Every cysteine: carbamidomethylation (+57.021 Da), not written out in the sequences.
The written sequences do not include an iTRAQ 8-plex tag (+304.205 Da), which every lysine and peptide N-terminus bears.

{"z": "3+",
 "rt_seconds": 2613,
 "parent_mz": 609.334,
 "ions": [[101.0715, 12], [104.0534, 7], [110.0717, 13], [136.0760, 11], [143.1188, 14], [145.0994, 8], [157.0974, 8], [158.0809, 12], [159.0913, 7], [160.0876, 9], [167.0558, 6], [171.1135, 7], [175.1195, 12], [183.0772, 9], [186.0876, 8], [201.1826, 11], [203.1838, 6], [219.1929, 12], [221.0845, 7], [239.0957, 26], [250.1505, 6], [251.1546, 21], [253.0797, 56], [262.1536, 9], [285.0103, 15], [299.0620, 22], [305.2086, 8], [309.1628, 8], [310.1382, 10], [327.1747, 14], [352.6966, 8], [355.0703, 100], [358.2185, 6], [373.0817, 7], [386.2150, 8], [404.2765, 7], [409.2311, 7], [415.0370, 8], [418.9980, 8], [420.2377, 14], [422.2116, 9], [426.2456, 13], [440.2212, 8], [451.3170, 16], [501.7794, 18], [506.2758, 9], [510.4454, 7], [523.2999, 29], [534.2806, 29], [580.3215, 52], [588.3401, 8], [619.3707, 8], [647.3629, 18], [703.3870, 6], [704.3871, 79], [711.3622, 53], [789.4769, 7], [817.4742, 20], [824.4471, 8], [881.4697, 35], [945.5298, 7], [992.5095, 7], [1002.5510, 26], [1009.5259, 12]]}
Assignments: y1 at 175.12; y4 at 426.25; y5 at 523.30; y5++ at 262.15; y6 at 580.32; y7 at 711.36; y8 at 824.45; y9 at 881.47; y10 at 1009.53; b1 at 420.24; b3 at 534.28; b4 at 647.36; b5 at 704.39; b6 at 817.47; b7 at 945.53; b8 at 1002.55; y5-NH3 at 506.28; y10-NH3 at 992.51; a4 at 619.37; a6 at 789.48; internal-GI-CO at 143.12; internal-GI at 171.11; internal-QG at 186.09; imm(Q) at 101.07; imm(M) at 104.05
Candidates, best first: {"DGGIGIQGIMGPPGPR": "near certain"}
PTMs: only the fixed ones
Calculated monoisotopic mass: 1824.9823 Da
Explained intensity: 48%
Bond coverage: 12 of 15
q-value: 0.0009
Observed mass: 1824.980 Da

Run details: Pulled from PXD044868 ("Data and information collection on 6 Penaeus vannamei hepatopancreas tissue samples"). Sample: Penaeus vannamei. Sample details: material: hepatopancreas; treatment: white spot syndrome virus infection; time: 12 h post infection. Digest: trypsin. Recorded on Q Exactive HF.